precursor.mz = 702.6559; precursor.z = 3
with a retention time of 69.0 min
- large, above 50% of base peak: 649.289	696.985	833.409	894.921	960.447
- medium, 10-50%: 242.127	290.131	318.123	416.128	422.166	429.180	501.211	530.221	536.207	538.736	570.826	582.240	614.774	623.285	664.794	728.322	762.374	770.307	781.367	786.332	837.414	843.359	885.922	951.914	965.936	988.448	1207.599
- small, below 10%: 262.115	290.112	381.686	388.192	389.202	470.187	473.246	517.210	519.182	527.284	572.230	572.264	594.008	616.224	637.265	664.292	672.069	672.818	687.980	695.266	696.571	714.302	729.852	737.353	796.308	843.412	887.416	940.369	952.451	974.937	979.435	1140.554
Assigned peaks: 422.166 y3 +DC(+57.02)K, 536.207 y4 +N, 649.289 y5 +L, 762.374 y6 +L, 381.686 y6++, 833.409 y7 +A, 1207.599 y11, 737.353 y13++ +EH, 837.414 y15++ +LS, 894.921 y16++ +D, 960.447 y17++ +M, 318.123 b2 +WM, 290.112 y2-NH3, 519.182 y4-NH3, 885.922 y16-H2O++, 290.131 a2, 696.985 p-NH3+++, 262.115 internal GFG
Likeliest peptide: WMDLSEHGFGLALLNDC(+57.02)K
Confidence in the match: near certain
PTMs: carbamidomethylation on C17; Elemental formula: C93H140N24O28S2; Monoisotopic mass: 2104.9710 Da; Share of listed intensity explained: 55%; Bond coverage: 10 of 17; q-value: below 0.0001; Observed mass: 2104.946 Da; Residues the ladder does not order: L4-S5, E6-H7, G8-L11, D16-K18

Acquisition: The sample: organism: Macaca fascicularis; material: sperm. Cleavage enzyme: trypsin. The instrument in this experiment was timsTOF Pro.